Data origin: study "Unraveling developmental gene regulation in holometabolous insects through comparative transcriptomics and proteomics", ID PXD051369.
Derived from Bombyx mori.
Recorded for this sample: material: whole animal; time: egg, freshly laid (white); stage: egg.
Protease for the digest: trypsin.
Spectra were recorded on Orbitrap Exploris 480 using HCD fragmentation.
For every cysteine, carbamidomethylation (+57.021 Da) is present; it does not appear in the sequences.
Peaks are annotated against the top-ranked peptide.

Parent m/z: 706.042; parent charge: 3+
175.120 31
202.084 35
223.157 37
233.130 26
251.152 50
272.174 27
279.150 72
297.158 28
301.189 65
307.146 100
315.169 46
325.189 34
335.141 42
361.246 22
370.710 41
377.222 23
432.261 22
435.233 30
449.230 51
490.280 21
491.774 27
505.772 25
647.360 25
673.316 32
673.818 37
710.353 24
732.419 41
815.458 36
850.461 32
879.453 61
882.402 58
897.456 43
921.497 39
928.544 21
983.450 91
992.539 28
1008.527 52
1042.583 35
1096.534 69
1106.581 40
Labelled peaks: 361.246 (y3), 732.419 (y6), 879.453 (y7), 992.539 (y8), 1106.581 (y9), 251.152 (b2), 897.456 (b7), 449.230 (b7 2+), 505.772 (b8 2+), 815.458 (y7-CH4SO), 928.544 (y8-CH4SO), 1042.583 (y9-CH4SO), 490.280 (b4-H2O), 223.157 (a2)
First choice: HLKEPYEINLM(ox)EELTLK, probability 90%
Modifications: oxidation on M11; Molecular formula: C95H154N22O30S; Explained intensity: 32%; Bond coverage: 7 of 16; Source protein: RNA helicase (A0A8R2LZM7); Location: 251-267; Measured neutral mass: 2115.104 Da